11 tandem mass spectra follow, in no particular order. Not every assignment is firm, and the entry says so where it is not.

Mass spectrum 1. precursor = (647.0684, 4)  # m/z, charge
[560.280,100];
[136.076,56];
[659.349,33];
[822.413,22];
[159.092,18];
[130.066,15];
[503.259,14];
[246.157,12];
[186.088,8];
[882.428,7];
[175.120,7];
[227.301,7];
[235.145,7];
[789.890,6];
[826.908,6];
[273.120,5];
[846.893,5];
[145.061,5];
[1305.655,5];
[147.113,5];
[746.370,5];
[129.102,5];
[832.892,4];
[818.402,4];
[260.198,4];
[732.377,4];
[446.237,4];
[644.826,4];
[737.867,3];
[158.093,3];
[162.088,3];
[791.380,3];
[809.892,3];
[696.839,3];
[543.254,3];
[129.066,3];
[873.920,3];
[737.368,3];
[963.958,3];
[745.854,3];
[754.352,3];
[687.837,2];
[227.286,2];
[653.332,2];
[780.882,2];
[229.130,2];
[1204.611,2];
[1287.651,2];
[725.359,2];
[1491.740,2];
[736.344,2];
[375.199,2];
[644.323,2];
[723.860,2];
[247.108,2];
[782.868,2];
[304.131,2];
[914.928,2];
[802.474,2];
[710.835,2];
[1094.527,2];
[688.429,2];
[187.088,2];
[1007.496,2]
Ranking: no confident match

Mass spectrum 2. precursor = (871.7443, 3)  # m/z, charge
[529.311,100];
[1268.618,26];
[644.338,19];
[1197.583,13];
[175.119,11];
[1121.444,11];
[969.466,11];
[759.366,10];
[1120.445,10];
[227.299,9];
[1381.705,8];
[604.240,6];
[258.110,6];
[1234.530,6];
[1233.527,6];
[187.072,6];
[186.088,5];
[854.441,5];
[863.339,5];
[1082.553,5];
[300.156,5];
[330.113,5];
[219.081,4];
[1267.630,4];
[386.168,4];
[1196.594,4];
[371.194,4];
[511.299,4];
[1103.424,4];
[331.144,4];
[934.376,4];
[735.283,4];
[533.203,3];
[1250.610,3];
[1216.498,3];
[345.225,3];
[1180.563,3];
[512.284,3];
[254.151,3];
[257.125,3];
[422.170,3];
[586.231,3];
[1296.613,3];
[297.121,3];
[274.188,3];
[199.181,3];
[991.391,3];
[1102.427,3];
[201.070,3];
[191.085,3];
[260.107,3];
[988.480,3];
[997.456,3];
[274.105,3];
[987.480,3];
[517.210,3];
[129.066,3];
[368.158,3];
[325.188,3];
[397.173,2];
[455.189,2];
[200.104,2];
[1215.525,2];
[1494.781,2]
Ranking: unidentified

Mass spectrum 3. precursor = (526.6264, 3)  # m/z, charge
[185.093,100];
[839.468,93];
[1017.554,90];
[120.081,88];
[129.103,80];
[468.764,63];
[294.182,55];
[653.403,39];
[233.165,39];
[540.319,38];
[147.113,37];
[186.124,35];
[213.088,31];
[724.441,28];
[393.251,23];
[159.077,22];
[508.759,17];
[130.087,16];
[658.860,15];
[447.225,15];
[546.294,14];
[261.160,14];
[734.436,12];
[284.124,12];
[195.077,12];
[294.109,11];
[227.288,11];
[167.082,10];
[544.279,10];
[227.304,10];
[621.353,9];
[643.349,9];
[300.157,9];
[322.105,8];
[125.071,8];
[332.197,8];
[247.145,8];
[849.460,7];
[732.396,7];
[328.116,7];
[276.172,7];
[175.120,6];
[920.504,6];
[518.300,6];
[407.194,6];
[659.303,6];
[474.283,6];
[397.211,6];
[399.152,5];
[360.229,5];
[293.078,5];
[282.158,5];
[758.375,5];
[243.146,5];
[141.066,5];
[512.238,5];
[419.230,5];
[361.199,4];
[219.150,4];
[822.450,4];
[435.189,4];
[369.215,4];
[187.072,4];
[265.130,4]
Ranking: unidentified

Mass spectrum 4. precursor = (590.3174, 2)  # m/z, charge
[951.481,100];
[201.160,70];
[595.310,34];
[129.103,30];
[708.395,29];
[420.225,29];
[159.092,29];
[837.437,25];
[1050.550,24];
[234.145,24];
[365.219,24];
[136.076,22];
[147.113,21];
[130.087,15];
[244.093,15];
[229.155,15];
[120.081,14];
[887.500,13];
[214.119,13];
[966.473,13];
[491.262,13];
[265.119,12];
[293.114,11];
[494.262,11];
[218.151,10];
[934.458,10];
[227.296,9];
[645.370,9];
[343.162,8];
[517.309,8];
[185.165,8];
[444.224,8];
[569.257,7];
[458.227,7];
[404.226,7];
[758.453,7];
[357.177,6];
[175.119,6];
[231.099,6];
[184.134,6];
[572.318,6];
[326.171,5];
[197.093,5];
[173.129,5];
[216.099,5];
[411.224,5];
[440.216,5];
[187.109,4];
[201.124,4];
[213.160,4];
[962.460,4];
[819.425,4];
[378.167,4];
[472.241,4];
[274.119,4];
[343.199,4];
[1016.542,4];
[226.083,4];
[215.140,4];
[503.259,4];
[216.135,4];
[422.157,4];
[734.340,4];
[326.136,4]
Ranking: unidentified

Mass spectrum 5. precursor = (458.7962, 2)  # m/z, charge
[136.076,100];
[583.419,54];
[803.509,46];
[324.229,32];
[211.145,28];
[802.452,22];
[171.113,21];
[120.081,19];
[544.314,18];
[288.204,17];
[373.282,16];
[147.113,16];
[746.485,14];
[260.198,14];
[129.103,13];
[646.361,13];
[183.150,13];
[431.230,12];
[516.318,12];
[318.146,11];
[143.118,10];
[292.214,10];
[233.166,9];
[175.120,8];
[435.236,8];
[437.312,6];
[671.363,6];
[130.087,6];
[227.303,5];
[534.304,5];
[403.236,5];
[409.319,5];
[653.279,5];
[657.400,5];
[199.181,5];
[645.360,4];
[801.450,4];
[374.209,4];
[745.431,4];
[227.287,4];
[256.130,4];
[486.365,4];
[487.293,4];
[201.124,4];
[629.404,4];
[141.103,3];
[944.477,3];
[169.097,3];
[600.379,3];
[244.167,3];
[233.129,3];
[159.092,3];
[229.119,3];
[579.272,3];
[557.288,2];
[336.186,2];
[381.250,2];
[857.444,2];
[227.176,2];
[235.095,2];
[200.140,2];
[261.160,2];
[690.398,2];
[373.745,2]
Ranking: no reliable match

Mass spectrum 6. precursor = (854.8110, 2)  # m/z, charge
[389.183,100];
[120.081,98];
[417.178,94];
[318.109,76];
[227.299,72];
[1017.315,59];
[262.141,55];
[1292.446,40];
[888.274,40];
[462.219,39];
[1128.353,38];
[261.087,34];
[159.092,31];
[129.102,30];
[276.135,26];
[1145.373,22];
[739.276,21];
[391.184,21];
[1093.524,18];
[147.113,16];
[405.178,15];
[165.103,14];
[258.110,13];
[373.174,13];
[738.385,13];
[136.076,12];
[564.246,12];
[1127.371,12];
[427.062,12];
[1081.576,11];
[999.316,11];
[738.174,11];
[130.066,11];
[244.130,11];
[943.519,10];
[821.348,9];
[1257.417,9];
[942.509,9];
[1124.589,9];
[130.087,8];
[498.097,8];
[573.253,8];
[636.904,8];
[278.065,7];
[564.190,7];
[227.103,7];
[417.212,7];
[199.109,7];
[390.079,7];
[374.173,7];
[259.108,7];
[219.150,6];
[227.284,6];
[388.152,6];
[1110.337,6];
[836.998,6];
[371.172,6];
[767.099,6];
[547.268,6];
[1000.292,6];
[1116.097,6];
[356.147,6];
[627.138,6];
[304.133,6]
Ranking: not identified

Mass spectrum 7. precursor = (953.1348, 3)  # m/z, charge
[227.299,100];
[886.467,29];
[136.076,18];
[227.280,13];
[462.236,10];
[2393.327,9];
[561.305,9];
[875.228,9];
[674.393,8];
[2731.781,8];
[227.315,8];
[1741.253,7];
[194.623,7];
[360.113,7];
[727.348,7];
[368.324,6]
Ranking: {"YEGELYLLATDQGYLNQPDLVWEK": "60%", "other": "40%"}
Ions assigned:
[227.299,100] <?>;
[886.467,29] <y7>;
[136.076,18] <imm. Y>;
[227.280,13] <?>;
[462.236,10] <y3>;
[2393.327,9] <?>;
[561.305,9] <y4>;
[875.228,9] <?>;
[674.393,8] <y5>;
[2731.781,8] <?>;
[227.315,8] <?>;
[1741.253,7] <?>;
[194.623,7] <?>;
[360.113,7] <?>;
[727.348,7] <?>;
[368.324,6] <?>

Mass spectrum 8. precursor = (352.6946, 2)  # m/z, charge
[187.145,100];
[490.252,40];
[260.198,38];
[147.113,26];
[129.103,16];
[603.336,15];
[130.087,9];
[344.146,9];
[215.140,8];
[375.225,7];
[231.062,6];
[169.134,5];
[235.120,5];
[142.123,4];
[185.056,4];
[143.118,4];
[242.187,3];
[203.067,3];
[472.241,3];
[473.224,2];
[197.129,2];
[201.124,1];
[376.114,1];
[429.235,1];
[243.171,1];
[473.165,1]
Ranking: unknown

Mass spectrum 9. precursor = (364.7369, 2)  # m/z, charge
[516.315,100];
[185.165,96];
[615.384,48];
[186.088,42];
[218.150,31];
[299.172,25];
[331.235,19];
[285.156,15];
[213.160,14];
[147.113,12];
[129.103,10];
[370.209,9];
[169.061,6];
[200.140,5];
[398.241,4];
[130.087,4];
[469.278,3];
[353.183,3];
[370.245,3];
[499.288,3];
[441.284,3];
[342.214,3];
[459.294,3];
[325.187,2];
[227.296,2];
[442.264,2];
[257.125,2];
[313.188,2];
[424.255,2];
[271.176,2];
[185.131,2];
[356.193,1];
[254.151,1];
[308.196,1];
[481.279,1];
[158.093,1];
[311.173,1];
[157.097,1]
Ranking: {"LVGQIAK": "85%", "LVGQLAK": "10%"}
Matched intensity: 94%
Ions assigned, taking the likeliest candidate:
[516.315,100] <y5>;
[185.165,96] <a2>;
[615.384,48] <y6>;
[186.088,42] <int. GQ>;
[218.150,31] <y2>;
[299.172,25] <int. GQI>;
[331.235,19] <y3>;
[285.156,15] <int. VGQ>;
[213.160,14] <b2>;
[147.113,12] <y1>;
[129.103,10] <y1-18>;
[370.209,9] <int. GQIA>;
[169.061,6] <?>;
[200.140,5] <y2-18>;
[398.241,4] <b4>;
[130.087,4] <y1-17>;
[469.278,3] <?>;
[353.183,3] <?>;
[370.245,3] <a4>;
[499.288,3] <y5-17>;
[441.284,3] <y4-18>;
[342.214,3] <?>;
[459.294,3] <y4>;
[325.187,2] <?>;
[227.296,2] <?>;
[442.264,2] <y4-17>;
[257.125,2] <?>;
[313.188,2] <int. QIA>;
[424.255,2] <?>;
[271.176,2] <?>;
[185.131,2] <int. IA>;
[356.193,1] <?>;
[254.151,1] <?>;
[308.196,1] <y6^2+>;
[481.279,1] <?>;
[158.093,1] <int. GQ-28>;
[311.173,1] <?>;
[157.097,1] <int. VG>

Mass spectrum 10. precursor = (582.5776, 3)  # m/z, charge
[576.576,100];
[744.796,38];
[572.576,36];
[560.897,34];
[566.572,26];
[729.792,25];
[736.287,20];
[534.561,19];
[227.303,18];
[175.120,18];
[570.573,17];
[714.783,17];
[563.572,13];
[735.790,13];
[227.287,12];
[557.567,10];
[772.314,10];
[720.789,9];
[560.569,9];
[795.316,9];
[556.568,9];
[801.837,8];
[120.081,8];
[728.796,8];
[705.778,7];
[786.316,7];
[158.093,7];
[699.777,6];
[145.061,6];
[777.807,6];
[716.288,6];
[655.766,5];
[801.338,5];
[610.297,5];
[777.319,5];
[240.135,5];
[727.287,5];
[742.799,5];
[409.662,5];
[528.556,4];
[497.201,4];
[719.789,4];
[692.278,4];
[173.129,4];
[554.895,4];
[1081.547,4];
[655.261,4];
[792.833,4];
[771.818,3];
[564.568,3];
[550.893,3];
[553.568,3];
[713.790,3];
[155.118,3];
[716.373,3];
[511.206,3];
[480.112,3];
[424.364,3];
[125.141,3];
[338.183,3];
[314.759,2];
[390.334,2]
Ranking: unassigned

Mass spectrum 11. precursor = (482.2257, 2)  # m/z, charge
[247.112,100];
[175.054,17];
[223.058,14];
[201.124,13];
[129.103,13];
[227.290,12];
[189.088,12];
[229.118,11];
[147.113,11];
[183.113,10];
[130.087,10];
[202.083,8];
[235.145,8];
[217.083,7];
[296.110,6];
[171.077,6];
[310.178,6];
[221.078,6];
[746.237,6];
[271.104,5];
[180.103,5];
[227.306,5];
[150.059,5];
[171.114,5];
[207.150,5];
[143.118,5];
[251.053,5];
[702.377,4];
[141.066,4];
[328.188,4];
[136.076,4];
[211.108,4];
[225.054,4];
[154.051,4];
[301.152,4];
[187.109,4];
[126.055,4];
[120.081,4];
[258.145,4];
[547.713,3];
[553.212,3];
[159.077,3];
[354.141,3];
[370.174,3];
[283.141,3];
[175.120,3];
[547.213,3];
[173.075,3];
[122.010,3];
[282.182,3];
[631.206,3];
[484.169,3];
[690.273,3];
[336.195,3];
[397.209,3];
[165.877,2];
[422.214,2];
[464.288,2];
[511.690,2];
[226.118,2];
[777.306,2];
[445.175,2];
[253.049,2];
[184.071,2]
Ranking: unknown

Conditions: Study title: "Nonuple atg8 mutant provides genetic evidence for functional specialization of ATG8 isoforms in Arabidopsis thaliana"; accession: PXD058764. Origin (species): Arabidopsis thaliana. Sample conditions: strain: Col-0; material: seedlings, 7-day-old; extract: streptavidin pull-down of biotinylated proteins, on-bead trypsin digest. The digestion used trypsin. Instrument and fragmentation method: Orbitrap Exploris 480, HCD.